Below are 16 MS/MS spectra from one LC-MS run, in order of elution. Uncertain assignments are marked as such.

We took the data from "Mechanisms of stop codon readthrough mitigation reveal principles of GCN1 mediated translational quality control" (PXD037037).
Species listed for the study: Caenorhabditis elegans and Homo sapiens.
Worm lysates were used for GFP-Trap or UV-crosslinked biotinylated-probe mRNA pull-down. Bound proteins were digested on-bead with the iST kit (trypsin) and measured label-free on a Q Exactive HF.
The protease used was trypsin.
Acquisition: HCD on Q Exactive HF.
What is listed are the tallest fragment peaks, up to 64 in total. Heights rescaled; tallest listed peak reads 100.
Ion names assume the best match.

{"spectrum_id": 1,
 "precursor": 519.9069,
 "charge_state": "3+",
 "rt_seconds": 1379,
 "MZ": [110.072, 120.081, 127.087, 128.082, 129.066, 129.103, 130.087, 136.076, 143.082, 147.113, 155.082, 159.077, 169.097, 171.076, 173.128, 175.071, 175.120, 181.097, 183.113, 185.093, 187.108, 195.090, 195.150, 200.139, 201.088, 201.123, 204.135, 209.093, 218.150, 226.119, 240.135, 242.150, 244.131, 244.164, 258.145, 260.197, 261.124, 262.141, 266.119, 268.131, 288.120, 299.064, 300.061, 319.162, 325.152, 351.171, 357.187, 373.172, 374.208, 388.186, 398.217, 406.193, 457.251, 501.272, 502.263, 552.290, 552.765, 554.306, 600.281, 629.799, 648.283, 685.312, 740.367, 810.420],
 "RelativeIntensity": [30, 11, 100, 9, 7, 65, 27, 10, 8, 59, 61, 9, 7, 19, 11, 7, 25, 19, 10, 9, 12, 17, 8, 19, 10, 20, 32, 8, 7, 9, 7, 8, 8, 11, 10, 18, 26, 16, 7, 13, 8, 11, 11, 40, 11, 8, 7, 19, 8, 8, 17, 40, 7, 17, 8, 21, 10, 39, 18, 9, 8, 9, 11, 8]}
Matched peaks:
Imm-H: 110.072
a2+: 143.082
b2+: 171.076
y1+: 175.120
y5+: 457.251
y12++: 552.765
y6+: 554.306
y13-H2O++: 600.281
y15-H2O++: 685.312
y8+: 740.367
Best hit: GP[Oxidation]P[Oxidation]GP[Oxidation]P[Oxidation]GGHGEPGPAGR
Probability: 30%
Precursor neutral mass: 1556.699 Da

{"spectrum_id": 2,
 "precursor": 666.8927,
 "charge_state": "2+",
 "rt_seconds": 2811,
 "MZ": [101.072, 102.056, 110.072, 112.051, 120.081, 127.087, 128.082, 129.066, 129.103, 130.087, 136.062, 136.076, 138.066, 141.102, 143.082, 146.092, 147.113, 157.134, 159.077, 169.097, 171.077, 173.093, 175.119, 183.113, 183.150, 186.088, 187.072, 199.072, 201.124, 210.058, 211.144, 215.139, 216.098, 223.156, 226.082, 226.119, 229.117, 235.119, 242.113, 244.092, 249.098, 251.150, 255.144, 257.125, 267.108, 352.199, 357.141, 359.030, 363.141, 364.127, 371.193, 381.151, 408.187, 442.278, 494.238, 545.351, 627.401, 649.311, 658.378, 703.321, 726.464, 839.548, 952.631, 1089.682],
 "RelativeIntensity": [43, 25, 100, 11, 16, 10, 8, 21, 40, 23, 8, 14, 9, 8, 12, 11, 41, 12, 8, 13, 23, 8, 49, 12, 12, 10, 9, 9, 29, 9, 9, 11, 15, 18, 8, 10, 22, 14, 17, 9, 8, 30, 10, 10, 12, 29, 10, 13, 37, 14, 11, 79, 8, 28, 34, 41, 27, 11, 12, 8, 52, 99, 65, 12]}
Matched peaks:
Imm-E: 102.056
Imm-H: 110.072
y1+: 175.119
int(PI-CO): 183.150
int(PI): 211.144
a2+: 216.098
int(HL-CO): 223.156
b2-H2O+: 226.082
b2+: 244.092
int(EH-H2O): 249.098
int(HL): 251.150
int(EH): 267.108
b3-H2O+: 363.141
b3-NH3+: 364.127
b3+: 381.151
y4+: 442.278
b4+: 494.238
y9++: 545.351
y5+: 627.401
parent-NH3++: 658.378
y6+: 726.464
y7+: 839.548
y8+: 952.631
y9+: 1089.682
Best hit: NEHLIVK[Carbamidomethyl]GPIR
Probability: 75%
Precursor neutral mass: 1331.771 Da

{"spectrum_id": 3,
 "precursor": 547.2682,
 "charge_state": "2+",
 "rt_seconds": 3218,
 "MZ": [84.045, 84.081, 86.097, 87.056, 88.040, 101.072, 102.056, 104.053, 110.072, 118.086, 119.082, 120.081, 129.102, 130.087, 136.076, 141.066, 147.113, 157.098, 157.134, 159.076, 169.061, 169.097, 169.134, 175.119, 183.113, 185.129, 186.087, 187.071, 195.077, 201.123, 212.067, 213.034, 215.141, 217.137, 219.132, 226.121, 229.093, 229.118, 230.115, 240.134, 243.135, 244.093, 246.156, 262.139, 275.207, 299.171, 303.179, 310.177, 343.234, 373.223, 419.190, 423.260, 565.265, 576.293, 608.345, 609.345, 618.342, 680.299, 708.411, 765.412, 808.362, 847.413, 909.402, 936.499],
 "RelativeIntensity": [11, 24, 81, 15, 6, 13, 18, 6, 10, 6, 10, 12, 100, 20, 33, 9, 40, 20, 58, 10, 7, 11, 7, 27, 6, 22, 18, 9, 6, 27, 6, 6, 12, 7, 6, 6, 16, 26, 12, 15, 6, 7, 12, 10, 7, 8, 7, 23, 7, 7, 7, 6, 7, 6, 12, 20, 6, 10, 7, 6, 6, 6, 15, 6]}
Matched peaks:
Imm-Q-NH3: 84.045
Imm-L/I: 86.097
Imm-D: 88.040
Imm-Q: 101.072
a2+: 157.134
y1+: 175.119
b2+: 185.129
y2+: 246.156
y4+: 565.265
y5+: 680.299
y6+: 808.362
y7+: 909.402
Best hit: AITQDTW[Dioxidation]AR
Probability: 75%
Precursor neutral mass: 1092.522 Da

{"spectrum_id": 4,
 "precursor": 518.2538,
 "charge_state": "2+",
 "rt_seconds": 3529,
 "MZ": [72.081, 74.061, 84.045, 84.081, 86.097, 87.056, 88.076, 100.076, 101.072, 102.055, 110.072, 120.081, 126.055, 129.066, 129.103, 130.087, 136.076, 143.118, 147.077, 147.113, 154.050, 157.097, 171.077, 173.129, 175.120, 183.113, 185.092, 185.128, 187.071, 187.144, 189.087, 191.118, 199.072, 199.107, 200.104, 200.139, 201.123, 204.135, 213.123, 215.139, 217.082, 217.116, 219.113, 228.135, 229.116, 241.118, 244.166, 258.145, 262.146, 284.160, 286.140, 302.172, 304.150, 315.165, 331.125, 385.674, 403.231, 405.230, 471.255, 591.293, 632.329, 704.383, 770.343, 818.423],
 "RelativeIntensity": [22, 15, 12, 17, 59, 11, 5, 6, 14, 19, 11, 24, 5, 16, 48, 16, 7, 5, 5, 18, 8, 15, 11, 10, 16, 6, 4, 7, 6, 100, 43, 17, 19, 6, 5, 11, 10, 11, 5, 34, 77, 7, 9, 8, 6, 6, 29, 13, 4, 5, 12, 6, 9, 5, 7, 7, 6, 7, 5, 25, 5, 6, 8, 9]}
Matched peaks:
Imm-V: 72.081
Imm-E-H2O: 84.045
Imm-L/I: 86.097
Imm-N: 87.056
Imm-E: 102.055
y1+: 175.120
a2+: 189.087
b2-H2O+: 199.072
b2+: 217.082
int(GEV): 286.140
b3+: 331.125
y3+: 405.230
y5+: 591.293
y6+: 704.383
y7+: 818.423
Best hit: SENLGEVMR selected as M+1
Probability: 98%
Calculated mass: 1033.4862 Da; Precursor neutral mass: 1034.493 Da (M+1 peak)

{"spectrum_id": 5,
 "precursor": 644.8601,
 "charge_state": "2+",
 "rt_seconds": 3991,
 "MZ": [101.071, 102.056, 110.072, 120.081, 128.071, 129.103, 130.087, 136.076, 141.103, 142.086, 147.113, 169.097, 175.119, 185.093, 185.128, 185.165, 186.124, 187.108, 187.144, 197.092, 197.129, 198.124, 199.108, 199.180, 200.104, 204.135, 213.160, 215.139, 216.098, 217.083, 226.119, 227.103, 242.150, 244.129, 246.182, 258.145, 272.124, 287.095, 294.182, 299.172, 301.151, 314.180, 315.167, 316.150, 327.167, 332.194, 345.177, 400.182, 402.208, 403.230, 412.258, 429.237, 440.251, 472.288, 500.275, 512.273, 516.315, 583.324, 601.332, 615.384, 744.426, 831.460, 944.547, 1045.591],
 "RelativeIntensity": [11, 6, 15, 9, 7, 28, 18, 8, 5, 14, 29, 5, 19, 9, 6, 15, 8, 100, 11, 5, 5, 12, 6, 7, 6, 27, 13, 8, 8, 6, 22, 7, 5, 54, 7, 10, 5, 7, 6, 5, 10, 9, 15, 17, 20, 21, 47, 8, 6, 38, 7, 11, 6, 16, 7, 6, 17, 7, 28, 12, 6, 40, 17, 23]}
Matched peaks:
Imm-Q: 101.071
Imm-E: 102.056
y1-H2O+: 129.103
y1-NH3+: 130.087
y1+: 147.113
int(IA): 185.128
int(VI-CO): 185.165
y2-H2O+: 186.124
y2-NH3+: 187.108
int(TI-CO): 187.144
int(TI-H2O): 197.129
int(AQ): 200.104
y2+: 204.135
int(VI): 213.160
int(TI): 215.139
int(SE): 217.083
b2-H2O+: 226.119
b2-NH3+: 227.103
b2+: 244.129
y3-H2O+: 314.180
y3-NH3+: 315.167
int(SEV): 316.150
b3-H2O+: 327.167
y3+: 332.194
b3+: 345.177
y4+: 403.230
int(VIAQ): 412.258
int(ISEV): 429.237
b4-H2O+: 440.251
y5+: 516.315
y6+: 615.384
y7+: 744.426
y8+: 831.460
y9+: 944.547
y10+: 1045.591
Best hit: GK[Carboxymethyl]TISEVIAQGK
Probability: 70%
Precursor neutral mass: 1287.706 Da

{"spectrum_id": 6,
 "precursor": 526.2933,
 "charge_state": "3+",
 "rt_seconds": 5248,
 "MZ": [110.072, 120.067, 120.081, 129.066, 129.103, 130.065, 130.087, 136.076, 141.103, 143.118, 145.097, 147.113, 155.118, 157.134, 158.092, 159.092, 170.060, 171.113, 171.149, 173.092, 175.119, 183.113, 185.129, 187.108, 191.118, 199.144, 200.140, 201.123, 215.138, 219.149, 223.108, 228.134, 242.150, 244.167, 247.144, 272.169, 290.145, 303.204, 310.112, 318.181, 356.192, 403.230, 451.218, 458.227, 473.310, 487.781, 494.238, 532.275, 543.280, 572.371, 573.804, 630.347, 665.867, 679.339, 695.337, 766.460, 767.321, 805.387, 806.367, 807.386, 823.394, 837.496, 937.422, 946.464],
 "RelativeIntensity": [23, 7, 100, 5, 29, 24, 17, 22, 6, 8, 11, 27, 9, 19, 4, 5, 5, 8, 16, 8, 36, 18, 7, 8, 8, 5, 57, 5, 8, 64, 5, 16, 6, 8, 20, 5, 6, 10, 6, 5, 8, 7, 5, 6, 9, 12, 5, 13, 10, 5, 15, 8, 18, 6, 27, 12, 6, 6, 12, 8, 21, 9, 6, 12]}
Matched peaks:
Imm-H: 110.072
Imm-F: 120.081
y1-H2O+: 129.103
y1-NH3+: 130.087
y1+: 147.113
a2+: 219.149
int(GLG): 228.134
int(AIG): 242.150
b2+: 247.144
y3+: 303.204
b3+: 318.181
y5+: 473.310
y10++: 487.781
b10-H2O++: 494.238
y6+: 572.371
y12++: 573.804
y13++: 630.347
y14++: 665.867
y8+: 766.460
y9+: 837.496
Best hit: FVAIGDHAGHVGLGVK
Probability: 99%
Calculated mass: 1575.8522 Da; Precursor neutral mass: 1575.858 Da

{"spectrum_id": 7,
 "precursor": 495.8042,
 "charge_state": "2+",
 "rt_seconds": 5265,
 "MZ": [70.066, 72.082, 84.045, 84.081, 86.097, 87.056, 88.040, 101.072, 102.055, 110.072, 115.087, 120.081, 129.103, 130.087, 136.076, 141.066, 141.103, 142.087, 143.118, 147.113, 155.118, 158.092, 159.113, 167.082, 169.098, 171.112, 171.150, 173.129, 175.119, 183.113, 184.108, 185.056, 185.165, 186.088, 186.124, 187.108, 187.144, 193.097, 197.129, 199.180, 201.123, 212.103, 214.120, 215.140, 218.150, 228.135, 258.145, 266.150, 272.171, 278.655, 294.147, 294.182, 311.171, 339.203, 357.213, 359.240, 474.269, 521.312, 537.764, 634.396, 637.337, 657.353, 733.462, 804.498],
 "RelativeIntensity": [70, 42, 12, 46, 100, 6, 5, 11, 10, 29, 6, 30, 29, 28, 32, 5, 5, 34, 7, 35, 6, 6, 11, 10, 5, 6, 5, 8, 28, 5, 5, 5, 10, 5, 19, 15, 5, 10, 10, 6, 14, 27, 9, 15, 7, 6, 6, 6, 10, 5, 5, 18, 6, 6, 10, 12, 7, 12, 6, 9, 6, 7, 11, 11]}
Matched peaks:
Imm-V: 72.082
Imm-K-NH3: 84.081
Imm-L/I: 86.097
Imm-F: 120.081
y1-H2O+: 129.103
y1-NH3+: 130.087
y1+: 147.113
a1+: 159.113
int(IGG): 228.135
b2+: 258.145
y2+: 294.182
b3-H2O+: 339.203
b3+: 357.213
y5+: 521.312
y6+: 634.396
y7+: 733.462
y8+: 804.498
Best hit: K[Carboxymethyl]AVIGGIFK
Probability: 75%
Precursor neutral mass: 989.594 Da

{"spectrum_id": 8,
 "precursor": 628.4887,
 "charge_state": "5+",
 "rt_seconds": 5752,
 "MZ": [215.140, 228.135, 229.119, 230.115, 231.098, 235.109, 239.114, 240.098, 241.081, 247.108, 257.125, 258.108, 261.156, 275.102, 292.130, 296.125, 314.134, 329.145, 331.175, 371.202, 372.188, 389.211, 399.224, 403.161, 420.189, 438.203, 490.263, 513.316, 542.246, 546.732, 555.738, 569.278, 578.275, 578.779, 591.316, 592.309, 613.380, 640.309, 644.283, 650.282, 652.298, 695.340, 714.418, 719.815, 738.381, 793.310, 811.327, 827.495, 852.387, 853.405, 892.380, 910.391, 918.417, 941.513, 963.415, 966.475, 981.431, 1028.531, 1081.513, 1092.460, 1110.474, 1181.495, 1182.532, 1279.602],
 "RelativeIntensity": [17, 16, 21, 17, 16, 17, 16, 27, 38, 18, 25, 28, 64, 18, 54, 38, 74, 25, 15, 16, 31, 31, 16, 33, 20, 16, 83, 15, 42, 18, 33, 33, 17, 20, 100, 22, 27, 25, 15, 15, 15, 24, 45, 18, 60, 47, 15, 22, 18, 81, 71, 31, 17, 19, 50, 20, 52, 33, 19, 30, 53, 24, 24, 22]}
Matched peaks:
int(DI): 229.119
int(TQ): 230.115
a2+: 231.098
int(QE-H2O): 240.098
b2-H2O+: 241.081
int(QQ): 257.125
int(QE): 258.108
y3+: 261.156
int(YQ): 292.130
int(PTD-H2O): 296.125
int(PTD): 314.134
int(EAQ): 329.145
y4-H2O+: 371.202
y4-NH3+: 372.188
y4+: 389.211
int(YQQ): 420.189
y5+: 490.263
int(PTDID): 542.246
b11-H2O++: 546.732
b11++: 555.738
y6+: 591.316
y12++: 640.309
y13-H2O++: 695.340
b14++: 719.815
y7+: 738.381
b8-H2O+: 793.310
b8+: 811.327
y8+: 853.405
b9-H2O+: 892.380
b9+: 910.391
b10-H2O+: 963.415
y9+: 966.475
b10+: 981.431
y10+: 1081.513
b11-H2O+: 1092.460
b11+: 1110.474
b12+: 1181.495
y12+: 1279.602
Best hit: EETGAHADVAEAQEYQQPTDIDFTTQGGK selected as M+2
Probability: 99%
Calculated mass: 3135.3905 Da; Precursor neutral mass: 3137.407 Da (M+2 peak)

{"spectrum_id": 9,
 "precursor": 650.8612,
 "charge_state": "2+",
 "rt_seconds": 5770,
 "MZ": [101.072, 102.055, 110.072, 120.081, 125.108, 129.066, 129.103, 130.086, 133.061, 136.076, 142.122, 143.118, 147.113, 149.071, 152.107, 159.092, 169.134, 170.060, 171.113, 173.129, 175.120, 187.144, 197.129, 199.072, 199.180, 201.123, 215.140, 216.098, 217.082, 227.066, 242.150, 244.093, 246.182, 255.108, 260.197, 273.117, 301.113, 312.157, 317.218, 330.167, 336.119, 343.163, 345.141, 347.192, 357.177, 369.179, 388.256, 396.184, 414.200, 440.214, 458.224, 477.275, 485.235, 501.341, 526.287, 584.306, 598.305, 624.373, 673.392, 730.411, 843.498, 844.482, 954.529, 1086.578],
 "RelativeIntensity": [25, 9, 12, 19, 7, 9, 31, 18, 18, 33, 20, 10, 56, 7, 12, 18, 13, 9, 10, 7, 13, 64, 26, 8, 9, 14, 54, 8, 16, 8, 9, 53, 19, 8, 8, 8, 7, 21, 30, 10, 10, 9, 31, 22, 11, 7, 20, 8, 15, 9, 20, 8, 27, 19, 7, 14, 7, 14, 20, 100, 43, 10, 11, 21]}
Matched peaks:
Imm-Q: 101.072
y1-H2O+: 129.103
y1-NH3+: 130.086
int(LG-CO): 143.118
y1+: 147.113
int(LG): 171.113
a2+: 187.144
b2-H2O+: 197.129
int(TD-H2O): 199.072
b2+: 215.140
int(DQ-CO): 216.098
int(TD): 217.082
int(QL): 242.150
int(DQ): 244.093
y2+: 246.182
b3-H2O+: 312.157
y3+: 317.218
b3+: 330.167
int(LGGD): 343.163
int(TDQ): 345.141
int(DQL): 357.177
y4+: 388.256
int(DQLG): 414.200
b4-H2O+: 440.214
b4+: 458.224
y10-H2O++: 477.275
y5+: 501.341
y7+: 673.392
y8+: 730.411
y9+: 843.498
y10-NH3+: 954.529
y11+: 1086.578
Best hit: LTDQLGGDLAAVK
Probability: 99%
Calculated mass: 1299.7034 Da; Precursor neutral mass: 1299.708 Da

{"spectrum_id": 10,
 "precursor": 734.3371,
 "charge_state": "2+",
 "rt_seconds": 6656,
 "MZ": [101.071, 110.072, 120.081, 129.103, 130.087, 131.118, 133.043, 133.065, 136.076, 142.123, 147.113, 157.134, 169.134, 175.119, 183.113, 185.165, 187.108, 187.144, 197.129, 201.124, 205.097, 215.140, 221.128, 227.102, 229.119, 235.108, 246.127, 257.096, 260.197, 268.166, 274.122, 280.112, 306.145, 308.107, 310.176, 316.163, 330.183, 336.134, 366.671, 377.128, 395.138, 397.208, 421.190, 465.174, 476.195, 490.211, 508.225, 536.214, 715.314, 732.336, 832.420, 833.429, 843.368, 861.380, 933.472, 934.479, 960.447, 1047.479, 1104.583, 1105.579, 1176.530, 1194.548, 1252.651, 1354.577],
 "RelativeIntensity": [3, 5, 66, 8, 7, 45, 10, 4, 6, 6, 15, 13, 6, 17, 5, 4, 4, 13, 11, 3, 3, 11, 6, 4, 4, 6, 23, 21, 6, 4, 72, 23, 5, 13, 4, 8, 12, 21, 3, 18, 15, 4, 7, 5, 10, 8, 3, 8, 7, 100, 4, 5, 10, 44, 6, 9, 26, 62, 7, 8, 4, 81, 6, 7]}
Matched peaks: no ion series assigned
Best hit: no confident match
Precursor neutral mass: 1466.660 Da

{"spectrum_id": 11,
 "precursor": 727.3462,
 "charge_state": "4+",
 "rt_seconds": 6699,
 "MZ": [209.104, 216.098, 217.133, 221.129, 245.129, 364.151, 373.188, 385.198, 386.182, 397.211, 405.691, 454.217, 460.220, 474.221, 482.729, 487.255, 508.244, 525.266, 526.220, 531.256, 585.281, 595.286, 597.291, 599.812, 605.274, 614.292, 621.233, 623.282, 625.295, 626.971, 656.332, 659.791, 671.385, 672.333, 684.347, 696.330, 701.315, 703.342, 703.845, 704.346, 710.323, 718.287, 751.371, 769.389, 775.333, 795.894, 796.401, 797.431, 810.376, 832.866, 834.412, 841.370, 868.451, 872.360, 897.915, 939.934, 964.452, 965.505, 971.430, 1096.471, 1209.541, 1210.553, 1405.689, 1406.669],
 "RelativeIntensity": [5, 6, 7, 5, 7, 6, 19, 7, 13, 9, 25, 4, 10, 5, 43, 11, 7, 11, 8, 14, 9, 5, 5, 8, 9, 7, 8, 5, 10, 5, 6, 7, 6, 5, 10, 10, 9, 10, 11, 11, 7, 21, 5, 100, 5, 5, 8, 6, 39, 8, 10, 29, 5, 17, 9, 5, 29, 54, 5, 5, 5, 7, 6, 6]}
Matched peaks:
b6+++: 209.104
int(QS): 216.098
int(PF-CO): 217.133
int(PF): 245.129
int(TFD): 364.151
int(PFQ): 373.188
y6++: 385.198
y3+: 397.211
b8++: 405.691
b9++: 454.217
int(PFQS): 460.220
b10-NH3++: 474.221
b10++: 482.729
y4-NH3+: 508.244
y4+: 525.266
b5+: 526.220
b11++: 531.256
int(PC[Carbamidomethyl]TFD): 621.233
int(PFQSY): 623.282
b6+: 625.295
b13++: 659.791
y5+: 672.333
b7+: 696.330
b14-H2O++: 701.315
b14++: 710.323
int(PPC[Carbamidomethyl]TFD): 718.287
y6-H2O+: 751.371
y6+: 769.389
b15-NH3++: 775.333
b8+: 810.376
b16-NH3++: 832.866
b16++: 841.370
y7+: 868.451
b17++: 897.915
b10+: 964.452
y8+: 965.505
b18++: 971.430
Best hit: GHGHHVANPGPPC[Carbamidomethyl]TFDLM[Oxidation]PVPFQSYK
Probability: 99%
Calculated mass: 2905.3428 Da; Precursor neutral mass: 2905.356 Da

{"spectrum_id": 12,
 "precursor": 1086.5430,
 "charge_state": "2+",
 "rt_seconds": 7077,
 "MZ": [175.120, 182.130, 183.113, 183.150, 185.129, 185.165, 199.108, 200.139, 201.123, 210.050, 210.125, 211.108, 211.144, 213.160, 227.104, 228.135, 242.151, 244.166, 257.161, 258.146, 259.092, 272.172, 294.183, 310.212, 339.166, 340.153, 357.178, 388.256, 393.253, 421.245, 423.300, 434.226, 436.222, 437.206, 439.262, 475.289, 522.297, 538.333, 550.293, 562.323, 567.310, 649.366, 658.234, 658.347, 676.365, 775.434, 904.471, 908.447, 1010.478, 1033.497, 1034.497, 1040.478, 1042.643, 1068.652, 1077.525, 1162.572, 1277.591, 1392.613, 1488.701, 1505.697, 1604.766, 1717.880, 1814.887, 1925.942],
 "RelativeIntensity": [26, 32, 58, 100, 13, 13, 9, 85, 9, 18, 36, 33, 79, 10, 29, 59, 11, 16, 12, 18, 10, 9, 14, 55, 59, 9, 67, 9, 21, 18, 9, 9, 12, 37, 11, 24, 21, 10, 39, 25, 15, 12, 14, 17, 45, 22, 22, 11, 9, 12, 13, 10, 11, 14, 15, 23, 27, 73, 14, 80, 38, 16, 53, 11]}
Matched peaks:
int(SL-H2O): 183.113
int(PI-CO): 183.150
int(IV-CO): 185.165
int(EP-CO): 199.108
a2+: 200.139
int(SL): 201.123
b2-H2O+: 210.125
b2-NH3+: 211.108
int(PI): 211.144
int(IV): 213.160
int(EP): 227.104
b2+: 228.135
int(LQ): 242.151
y2-H2O+: 257.161
y2-NH3+: 258.146
int(EE): 259.092
int(PIV): 310.212
b3-H2O+: 339.166
b3-NH3+: 340.153
b3+: 357.178
y3+: 388.256
int(PIVI): 423.300
b4-H2O+: 436.222
b4-NH3+: 437.206
y4+: 475.289
b5-NH3+: 550.293
y5+: 562.323
b5+: 567.310
b6-NH3+: 649.366
y6-H2O+: 658.347
y6+: 676.365
y7+: 775.434
y8+: 904.471
parent-NH3++: 1077.525
y10+: 1162.572
y11+: 1277.591
y12+: 1392.613
y13+: 1505.697
y14+: 1604.766
y16+: 1814.887
y17-H2O+: 1925.942
Best hit: QVEPIVIDDEEEVNSSLQK selected as M+1
Probability: 99%
Calculated mass: 2170.0641 Da; Precursor neutral mass: 2171.071 Da (M+1 peak)

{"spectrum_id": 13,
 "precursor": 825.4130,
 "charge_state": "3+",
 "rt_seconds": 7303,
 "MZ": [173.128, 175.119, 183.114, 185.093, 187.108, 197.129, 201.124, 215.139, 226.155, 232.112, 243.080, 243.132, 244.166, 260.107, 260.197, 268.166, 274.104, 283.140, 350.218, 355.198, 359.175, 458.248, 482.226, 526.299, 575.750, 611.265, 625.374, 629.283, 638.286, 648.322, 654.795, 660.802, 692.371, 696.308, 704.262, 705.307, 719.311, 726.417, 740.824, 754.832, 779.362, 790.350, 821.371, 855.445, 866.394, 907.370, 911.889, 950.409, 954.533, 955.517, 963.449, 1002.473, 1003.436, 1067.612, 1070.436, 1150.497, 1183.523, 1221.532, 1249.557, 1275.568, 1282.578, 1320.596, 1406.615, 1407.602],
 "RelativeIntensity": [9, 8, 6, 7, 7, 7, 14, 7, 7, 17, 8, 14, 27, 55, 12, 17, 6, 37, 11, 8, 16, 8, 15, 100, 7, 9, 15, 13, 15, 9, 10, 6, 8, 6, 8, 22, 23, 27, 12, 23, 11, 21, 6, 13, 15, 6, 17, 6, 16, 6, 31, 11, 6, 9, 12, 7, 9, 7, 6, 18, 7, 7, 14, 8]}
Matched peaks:
y2-H2O+: 226.155
y2+: 244.166
int(TDG): 274.104
int(PGQ): 283.140
b3+: 350.218
y3-NH3+: 355.198
y5+: 526.299
y6+: 625.374
b11-H2O++: 629.283
b11++: 638.286
b6+: 692.371
y7+: 726.417
b7+: 855.445
y9+: 954.533
b8+: 1002.473
y10+: 1067.612
b11+: 1275.568
b12+: 1406.615
Best hit: LVHVENYM[Oxidation]TDGMLEVTVPGQPK selected as M+1
Probability: 99%
Calculated mass: 2472.2029 Da; Precursor neutral mass: 2473.217 Da (M+1 peak)

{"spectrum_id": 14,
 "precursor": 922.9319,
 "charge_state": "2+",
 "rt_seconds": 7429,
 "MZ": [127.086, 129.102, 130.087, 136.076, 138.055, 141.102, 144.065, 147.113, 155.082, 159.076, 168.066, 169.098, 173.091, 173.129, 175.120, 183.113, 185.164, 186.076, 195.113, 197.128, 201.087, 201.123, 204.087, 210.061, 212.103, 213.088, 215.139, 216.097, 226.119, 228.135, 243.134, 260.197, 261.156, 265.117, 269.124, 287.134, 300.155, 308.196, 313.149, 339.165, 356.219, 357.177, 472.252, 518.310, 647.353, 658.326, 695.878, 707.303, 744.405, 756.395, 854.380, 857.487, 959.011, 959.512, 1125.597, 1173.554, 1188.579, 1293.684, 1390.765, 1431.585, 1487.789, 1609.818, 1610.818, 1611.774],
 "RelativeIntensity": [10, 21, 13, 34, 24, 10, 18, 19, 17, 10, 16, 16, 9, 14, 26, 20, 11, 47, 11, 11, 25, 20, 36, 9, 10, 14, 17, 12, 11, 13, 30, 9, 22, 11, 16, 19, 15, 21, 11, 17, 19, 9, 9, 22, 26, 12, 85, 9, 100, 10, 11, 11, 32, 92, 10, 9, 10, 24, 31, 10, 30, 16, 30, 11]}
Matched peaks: no ion series assigned
Best hit: no peptide assigned
Precursor neutral mass: 1843.849 Da

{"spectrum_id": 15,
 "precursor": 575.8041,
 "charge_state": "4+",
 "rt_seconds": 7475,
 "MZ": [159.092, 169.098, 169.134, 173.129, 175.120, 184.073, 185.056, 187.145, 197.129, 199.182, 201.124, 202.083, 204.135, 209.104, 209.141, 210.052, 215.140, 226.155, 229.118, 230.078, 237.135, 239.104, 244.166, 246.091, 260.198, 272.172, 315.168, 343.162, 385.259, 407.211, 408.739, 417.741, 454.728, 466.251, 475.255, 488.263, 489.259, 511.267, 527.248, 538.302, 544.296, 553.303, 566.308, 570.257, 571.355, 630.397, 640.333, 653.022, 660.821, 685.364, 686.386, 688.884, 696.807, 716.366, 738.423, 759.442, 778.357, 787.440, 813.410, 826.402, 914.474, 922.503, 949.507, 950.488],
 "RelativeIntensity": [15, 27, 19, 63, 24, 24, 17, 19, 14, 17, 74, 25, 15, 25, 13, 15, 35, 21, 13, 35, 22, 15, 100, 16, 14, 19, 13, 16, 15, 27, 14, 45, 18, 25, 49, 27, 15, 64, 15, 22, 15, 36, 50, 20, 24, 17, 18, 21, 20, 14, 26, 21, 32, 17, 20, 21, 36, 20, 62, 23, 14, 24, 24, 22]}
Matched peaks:
a2+: 202.083
y2-H2O+: 226.155
b2+: 230.078
y2+: 244.166
a3+: 315.168
b3+: 343.162
y8++: 407.211
y15+++: 538.302
int(PNATGE): 570.257
y18+++: 653.022
y13++: 688.884
y7+: 716.366
y14++: 738.423
y8+: 813.410
y9+: 950.488
Best hit: NDLMNVHVSLILHPNATGEPK selected as M+1
Probability: 90%
Calculated mass: 2298.1791 Da; Precursor neutral mass: 2299.187 Da (M+1 peak)

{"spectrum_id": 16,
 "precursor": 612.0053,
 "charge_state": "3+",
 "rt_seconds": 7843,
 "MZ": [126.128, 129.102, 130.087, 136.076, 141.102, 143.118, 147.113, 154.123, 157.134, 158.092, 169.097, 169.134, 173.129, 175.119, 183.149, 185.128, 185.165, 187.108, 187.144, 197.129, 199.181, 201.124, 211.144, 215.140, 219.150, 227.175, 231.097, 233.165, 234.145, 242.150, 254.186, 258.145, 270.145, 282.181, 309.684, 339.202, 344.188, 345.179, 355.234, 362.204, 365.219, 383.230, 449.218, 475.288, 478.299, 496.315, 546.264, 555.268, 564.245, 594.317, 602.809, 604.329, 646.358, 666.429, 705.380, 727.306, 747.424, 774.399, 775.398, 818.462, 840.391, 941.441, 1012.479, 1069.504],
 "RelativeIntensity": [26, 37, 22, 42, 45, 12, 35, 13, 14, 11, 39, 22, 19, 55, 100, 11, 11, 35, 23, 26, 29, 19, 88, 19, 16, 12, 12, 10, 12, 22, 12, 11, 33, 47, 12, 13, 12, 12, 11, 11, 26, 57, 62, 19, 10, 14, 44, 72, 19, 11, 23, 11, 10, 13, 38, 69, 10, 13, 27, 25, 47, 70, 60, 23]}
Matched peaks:
y1-H2O+: 129.102
y1-NH3+: 130.087
y1+: 147.113
a2+: 157.134
b2+: 185.128
y2+: 234.145
y3-NH3+: 345.179
y3+: 362.204
y4+: 475.288
y5+: 604.329
b5+: 646.358
y6+: 705.380
b6+: 775.398
y7+: 818.462
Best hit: LAK[Carboxymethyl]QFELQLTELQSK
Probability: 35%
Precursor neutral mass: 1832.994 Da